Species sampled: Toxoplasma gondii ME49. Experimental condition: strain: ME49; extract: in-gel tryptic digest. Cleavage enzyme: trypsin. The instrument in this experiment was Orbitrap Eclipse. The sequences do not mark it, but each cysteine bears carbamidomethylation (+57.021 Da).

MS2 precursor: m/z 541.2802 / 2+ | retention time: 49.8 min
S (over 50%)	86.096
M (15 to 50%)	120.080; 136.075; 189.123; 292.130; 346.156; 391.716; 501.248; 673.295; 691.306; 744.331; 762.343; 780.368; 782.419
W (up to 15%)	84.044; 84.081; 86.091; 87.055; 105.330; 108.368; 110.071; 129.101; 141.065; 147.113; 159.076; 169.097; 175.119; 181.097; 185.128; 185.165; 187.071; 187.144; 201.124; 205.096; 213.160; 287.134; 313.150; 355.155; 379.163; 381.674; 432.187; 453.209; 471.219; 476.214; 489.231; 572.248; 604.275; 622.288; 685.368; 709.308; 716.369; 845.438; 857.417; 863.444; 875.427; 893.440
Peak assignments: 84.044: Q-NH3 immonium; 86.096: L/I immonium; 136.075: Y immonium; 141.065: int. SA-H2O; 159.076: int. SA; 185.128: int. AL; 185.165: int. LV-CO; 189.123: y2; 213.160: int. LV; 287.134: int. QSA; 292.130: b2; 379.163: b3; 432.187: b4-H2O; 604.275: b6-H2O; 622.288: b6; 691.306: b7-H2O; 709.308: b7; 762.343: b8-H2O; 780.368: b8; 875.427: b9-H2O; 893.440: b9
Proposed sequence: YQSATASALVA, confident
Chemical formula: C47H76N12O17
Calculated monoisotopic mass: 1080.5451 Da
Matched intensity: 49%
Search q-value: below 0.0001
Precursor neutral mass: 1080.546 Da
Order not shown by the fragments: Y1-Q2, A4-A6, V10-A11